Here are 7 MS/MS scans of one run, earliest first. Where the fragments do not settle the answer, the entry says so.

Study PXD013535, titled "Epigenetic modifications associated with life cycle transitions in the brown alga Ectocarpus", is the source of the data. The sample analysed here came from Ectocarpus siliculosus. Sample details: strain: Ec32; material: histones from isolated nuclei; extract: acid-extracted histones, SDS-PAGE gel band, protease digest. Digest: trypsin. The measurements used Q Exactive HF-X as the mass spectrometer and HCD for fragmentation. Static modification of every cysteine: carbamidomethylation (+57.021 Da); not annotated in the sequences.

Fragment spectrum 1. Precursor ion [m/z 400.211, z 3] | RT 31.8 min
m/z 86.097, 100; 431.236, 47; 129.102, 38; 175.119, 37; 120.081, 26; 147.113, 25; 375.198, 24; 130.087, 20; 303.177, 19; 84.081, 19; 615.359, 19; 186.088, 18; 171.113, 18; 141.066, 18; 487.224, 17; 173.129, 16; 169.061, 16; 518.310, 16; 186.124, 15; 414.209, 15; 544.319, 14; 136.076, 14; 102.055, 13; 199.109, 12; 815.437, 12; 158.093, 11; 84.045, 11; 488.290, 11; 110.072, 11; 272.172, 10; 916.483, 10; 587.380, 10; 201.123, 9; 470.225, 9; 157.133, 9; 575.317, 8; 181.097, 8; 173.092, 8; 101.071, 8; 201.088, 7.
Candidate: ANPTAEALQQR (confidence 0.99)
Monoisotopic mass: 1197.6102 Da
Cleavages seen: 8 of 10
Order not shown by the fragments: A1-N2, A5-E6
What each peak is: 84.045 immonium E-H2O, 86.097 immonium L/I, 101.071 immonium Q, 102.055 immonium E, 158.093 a2, 169.061 b2-NH3, 171.113 int. PT-CO, 173.092 int. TA, 175.119 y1, 181.097 int. PT-H2O, 186.088 b2, 199.109 int. PT, 201.088 int. AE, 303.177 y2, 414.209 y3-NH3, 431.236 y3, 470.225 int. PTAEA, 544.319 y4, 615.359 y5, 815.437 y7, 916.483 y8

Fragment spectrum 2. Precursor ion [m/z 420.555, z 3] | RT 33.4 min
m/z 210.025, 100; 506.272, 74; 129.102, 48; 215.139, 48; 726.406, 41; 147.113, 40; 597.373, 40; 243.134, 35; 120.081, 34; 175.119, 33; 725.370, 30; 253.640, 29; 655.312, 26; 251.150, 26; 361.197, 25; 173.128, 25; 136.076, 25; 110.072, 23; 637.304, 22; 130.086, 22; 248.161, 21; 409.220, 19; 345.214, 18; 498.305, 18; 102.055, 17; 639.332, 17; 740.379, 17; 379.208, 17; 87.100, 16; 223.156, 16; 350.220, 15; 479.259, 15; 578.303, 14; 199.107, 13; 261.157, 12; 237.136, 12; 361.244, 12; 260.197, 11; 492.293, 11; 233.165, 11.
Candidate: QRPDGTVPSFR (confidence 0.90)
Monoisotopic mass: 1258.6418 Da
Cleavages seen: 4 of 10
Order not shown by the fragments: Q1-T6, S9-F10
What each peak is: 120.081 immonium F, 175.119 y1, 253.640 y4²⁺, 409.220 y3, 506.272 y4, 637.304 b6-H2O, 655.312 b6

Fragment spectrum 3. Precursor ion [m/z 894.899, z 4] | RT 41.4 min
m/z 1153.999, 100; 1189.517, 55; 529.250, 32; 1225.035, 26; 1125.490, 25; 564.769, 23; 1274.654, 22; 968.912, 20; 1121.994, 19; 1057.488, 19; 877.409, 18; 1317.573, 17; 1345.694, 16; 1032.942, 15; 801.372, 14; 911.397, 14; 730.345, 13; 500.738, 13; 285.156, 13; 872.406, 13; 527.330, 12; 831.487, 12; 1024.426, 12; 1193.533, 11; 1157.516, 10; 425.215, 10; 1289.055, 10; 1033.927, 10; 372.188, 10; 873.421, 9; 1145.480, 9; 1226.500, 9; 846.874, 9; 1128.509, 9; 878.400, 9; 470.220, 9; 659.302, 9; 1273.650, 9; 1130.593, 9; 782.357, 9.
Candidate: AAAASTGEAAAAGGAAAGGQQDEEEAEEEM(+15.99)RPVSGTGR (confidence 0.90)
Monoisotopic mass: 3575.5666 Da
Cleavages seen: 18 of 37
Order not shown by the fragments: T6-E8, G19-Q20, E25-R38
What each peak is: 285.156 b4, 372.188 b5, 659.302 b8, 730.345 b9, 782.357 y14²⁺, 801.372 b10, 846.874 y15²⁺, 872.406 b11, 911.397 y16²⁺, 968.912 y17²⁺, 1024.426 y18-NH3²⁺, 1032.942 y18²⁺, 1057.488 b14, 1121.994 y21-CH4SO²⁺, 1125.490 y20²⁺, 1128.509 b15, 1145.480 y21-NH3²⁺, 1153.999 y21²⁺, 1157.516 y22-CH4SO²⁺, 1189.517 y22²⁺, 1225.035 y23²⁺, 1289.055 y25²⁺, 1317.573 y26²⁺

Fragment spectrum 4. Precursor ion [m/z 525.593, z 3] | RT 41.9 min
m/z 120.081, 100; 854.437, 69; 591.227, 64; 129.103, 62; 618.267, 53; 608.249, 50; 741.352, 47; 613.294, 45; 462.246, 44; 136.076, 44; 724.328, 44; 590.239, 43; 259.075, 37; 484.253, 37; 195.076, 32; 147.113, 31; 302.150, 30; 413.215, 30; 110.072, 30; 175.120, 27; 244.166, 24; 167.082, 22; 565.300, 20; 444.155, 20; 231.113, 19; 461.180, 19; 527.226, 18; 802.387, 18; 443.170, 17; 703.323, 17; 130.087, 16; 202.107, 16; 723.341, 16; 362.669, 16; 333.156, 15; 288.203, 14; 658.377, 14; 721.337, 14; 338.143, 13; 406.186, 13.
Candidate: QM(+15.99)ANFILQEAHEK (confidence 0.99)
Monoisotopic mass: 1573.7559 Da
Cleavages seen: 8 of 12
Order not shown by the fragments: Q1-N4, H11-E12
What each peak is: 110.072 immonium H, 120.081 immonium F, 129.103 y1-H2O, 130.087 y1-NH3, 147.113 y1, 259.075 b2-NH3, 333.156 int. ANF, 338.143 int. EAH, 362.669 y6-NH3²⁺, 413.215 y3, 443.170 b4-H2O, 444.155 b4-NH3, 461.180 b4, 484.253 y4, 590.239 b5-H2O, 591.227 b5-NH3, 608.249 b5, 613.294 y5, 703.323 b6-H2O, 721.337 b6, 723.341 y6-H2O, 724.328 y6-NH3, 741.352 y6, 854.437 y7

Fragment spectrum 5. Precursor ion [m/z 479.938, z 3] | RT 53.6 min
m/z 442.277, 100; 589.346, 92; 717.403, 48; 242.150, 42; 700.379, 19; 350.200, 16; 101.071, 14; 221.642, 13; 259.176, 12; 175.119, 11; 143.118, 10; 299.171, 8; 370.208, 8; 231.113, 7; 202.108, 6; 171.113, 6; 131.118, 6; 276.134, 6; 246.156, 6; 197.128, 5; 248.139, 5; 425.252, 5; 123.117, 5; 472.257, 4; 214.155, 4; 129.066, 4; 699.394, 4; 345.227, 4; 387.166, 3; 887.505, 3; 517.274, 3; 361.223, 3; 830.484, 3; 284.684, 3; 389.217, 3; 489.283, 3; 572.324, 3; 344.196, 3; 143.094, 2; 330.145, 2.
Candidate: QLGLHGASVVIMGR (confidence 0.60)
What each peak is: 101.071 a1, 175.119 y1, 214.155 a2, 242.150 b2, 299.171 b3
Likely co-fragmented peptide: AGLQFPVAR, charge 2, m/z 479.78; its peaks: 129.066 b2, 246.156 y2, 345.227 y3, 370.208 b4, 442.277 y4, 517.274 b5, 589.346 y5, 717.403 y6, 830.484 y7, 887.505 y8

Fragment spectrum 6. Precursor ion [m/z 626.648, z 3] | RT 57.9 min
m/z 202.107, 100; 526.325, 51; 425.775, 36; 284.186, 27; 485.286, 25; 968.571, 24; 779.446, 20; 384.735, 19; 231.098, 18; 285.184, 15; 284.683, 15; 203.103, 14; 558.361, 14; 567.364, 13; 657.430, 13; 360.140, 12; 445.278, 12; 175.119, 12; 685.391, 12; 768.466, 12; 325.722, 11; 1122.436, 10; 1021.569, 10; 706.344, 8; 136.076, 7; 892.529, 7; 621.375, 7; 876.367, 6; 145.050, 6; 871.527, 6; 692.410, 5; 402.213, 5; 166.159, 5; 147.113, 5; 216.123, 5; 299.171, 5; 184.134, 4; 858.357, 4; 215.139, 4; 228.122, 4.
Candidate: EERESGSTMDVVIGQLK (confidence 0.90)
Monoisotopic mass: 1876.9200 Da
Cleavages seen: 7 of 16
Order not shown by the fragments: E1-T8, G14-L16
What each peak is: 147.113 y1, 231.098 a2, 445.278 y4, 558.361 y5, 657.430 y6, 858.357 b8-H2O, 871.527 y8, 876.367 b8, 1122.436 b10

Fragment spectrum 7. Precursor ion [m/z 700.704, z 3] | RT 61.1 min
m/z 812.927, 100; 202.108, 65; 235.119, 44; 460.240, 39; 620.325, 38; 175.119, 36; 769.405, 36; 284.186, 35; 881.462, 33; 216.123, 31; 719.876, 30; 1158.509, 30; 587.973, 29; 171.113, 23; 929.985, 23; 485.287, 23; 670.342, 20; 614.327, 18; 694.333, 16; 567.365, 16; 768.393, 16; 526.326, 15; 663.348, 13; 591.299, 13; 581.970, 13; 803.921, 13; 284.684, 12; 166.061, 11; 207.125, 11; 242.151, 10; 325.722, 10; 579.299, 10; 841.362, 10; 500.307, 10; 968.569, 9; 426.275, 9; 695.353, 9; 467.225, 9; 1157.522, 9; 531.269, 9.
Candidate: LGAPHSVVFAGFSAEALRDR (confidence 0.90)
Monoisotopic mass: 2099.0912 Da
Cleavages seen: 8 of 19
Order not shown by the fragments: L1-G2, F9-D19
What each peak is: 171.113 b2, 175.119 y1, 242.151 b3, 620.325 y17³⁺, 670.342 y12²⁺, 719.876 y13²⁺, 769.405 y14²⁺, 803.921 y15-H2O²⁺, 812.927 y15²⁺, 881.462 y16²⁺, 929.985 y17²⁺